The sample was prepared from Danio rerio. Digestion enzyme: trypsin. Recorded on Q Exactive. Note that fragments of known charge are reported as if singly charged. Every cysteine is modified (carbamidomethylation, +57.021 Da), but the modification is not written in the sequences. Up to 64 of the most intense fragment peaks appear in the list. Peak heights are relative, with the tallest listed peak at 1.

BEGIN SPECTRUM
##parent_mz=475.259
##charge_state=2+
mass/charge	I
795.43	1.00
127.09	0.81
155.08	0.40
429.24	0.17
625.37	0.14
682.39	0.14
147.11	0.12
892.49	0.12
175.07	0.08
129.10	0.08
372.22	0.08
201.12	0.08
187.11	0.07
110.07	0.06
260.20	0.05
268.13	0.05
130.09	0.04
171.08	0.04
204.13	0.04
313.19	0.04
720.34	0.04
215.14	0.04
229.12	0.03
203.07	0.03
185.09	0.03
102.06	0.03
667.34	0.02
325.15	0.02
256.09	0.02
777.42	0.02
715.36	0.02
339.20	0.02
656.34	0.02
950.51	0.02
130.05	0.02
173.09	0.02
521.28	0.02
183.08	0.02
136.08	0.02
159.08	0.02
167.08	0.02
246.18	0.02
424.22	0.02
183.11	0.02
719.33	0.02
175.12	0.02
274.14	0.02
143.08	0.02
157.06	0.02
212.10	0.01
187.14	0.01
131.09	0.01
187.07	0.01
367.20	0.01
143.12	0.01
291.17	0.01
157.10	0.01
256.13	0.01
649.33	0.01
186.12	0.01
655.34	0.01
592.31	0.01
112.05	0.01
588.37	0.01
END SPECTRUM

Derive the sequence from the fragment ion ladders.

Precursor: m/z 475.259; charge: 2+; neutral mass: 948.503 Da.

Starting from water plus a proton (19.018), the y series reads from the C-terminus:
y1 147.11: +128.09 = K
y2 204.13: +57.02 = G
y4 372.22: +168.09 = maybe A + P; order not shown
y5 429.24: +57.02 = G
y7 625.37: +196.13 = maybe P + V; order not shown
y8 682.39: +57.02 = G
y9 795.43: +113.04 = P(+15.99)
y10 892.49: +97.06 = P
From: last y ion; to: whole peptide (MH+); difference: 57.02 = G

Stepping through the b ions from the N-terminus, beginning from a proton (1.007):
b2 155.08: +154.07 = maybe G + P; order not shown
b3 268.13: +113.05 = P(+15.99)
b4 325.15: +57.02 = G
b6 521.28: +196.13 = maybe P + V; order not shown

That gives GPP[+15.9949]G<196.13>G<168.09>GK; these steps do not settle the rest.

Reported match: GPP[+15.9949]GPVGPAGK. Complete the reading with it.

PV accounts for the 196.13 gap (calc. 196.121).
PA accounts for the 168.09 gap (calc. 168.090).
Calculated mass 948.503 Da; observed 948.503 Da.

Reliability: 0.90
Ions assigned: a2 at 127.09 | y1-H2O at 129.10 | y1-NH3 at 130.09 | internal-P[+15.9949]G-CO at 143.08 | y1 at 147.11 | b2 at 155.08 | internal-VG at 157.10 | internal-P[+15.9949]G at 171.08 | y2-H2O at 186.12 | y2-NH3 at 187.11 | y2 at 204.13 | b3 at 268.13 | y7²⁺ at 313.19 | b4 at 325.15 | internal-P[+15.9949]GPV at 367.20 | y4 at 372.22 | internal-P[+15.9949]GPVG at 424.22 | y5 at 429.24 | b6 at 521.28 | y7 at 625.37 | y8 at 682.39 | y9 at 795.43 | y10 at 892.49